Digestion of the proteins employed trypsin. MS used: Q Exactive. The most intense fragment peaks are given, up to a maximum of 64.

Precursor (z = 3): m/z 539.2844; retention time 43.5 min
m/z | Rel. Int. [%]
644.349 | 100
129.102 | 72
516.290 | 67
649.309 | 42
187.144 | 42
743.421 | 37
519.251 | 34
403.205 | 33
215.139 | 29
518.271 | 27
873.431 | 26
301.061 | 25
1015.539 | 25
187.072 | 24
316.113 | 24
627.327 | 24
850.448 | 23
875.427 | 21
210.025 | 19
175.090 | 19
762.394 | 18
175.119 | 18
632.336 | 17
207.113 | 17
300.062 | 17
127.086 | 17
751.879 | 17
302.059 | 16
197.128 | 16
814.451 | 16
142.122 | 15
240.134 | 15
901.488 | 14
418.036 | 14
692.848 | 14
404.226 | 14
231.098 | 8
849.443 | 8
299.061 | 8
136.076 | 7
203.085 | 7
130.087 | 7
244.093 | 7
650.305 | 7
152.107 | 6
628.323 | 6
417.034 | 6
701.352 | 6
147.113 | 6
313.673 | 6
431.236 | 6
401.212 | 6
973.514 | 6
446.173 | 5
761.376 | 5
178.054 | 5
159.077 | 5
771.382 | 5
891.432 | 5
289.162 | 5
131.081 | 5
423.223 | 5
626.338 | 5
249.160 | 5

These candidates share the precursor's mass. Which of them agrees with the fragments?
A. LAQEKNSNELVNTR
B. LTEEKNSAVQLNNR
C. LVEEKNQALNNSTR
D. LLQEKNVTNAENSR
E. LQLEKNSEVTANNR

B. Matches (b and y ions) = 3 for A, 13 for B, 3 for C, 2 for D and 4 for E.

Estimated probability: 0.99
Assigned peaks:
  131.081 internal SA-CO
  159.077 internal SA
  175.119 y1+
  187.144 a2+
  197.128 b2-H2O+
  215.139 b2+
  231.098 internal TE
  289.162 y2+
  403.205 y3+
  516.290 y4+
  627.327 y5-NH3+
  628.323 y11-NH3++
  644.349 y5+
  692.848 y12-NH3++
  701.352 y12++
  743.421 y6+
  751.879 y13++
  814.451 y7+
  873.431 b8+
  901.488 y8+
  1015.539 y9+